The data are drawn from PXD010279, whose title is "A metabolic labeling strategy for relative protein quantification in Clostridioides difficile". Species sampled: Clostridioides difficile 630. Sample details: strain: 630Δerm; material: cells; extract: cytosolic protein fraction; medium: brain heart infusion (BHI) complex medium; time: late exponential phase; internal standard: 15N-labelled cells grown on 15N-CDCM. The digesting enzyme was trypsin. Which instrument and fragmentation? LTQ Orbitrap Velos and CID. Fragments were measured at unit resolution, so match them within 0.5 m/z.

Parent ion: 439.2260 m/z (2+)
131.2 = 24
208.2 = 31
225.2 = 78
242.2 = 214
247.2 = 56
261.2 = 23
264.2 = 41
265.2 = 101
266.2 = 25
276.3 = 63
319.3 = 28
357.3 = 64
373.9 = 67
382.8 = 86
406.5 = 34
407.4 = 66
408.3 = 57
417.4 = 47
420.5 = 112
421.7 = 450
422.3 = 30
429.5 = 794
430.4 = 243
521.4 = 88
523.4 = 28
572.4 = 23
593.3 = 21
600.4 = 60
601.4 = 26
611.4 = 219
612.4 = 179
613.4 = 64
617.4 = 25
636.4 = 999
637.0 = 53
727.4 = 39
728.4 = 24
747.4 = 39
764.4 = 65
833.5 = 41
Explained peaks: y2+ = 261.2, y4+ = 521.4, y5+ = 636.4, y6+ = 764.4, y6++ = 382.8, b2+ = 242.2, b3+ = 357.3, b5+ = 617.4, y6-NH3+ = 747.4, b2-NH3+ = 225.2, b5-NH3+ = 600.4, b5-NH3+ isotope = 601.4
ID: LQDIM(ox)NK (0.99)
Modifications: oxidation on M5
Chemical formula: C36H64N10O13S
Mass error: -0.1 ppm
Share of listed intensity explained: 37%
Source protein: DNA helicase, UvrD/REP type (CD630_13300, Q18BJ7)
Protein positions: 130-136
Species: Clostridioides difficile
Measured neutral mass: 876.437 Da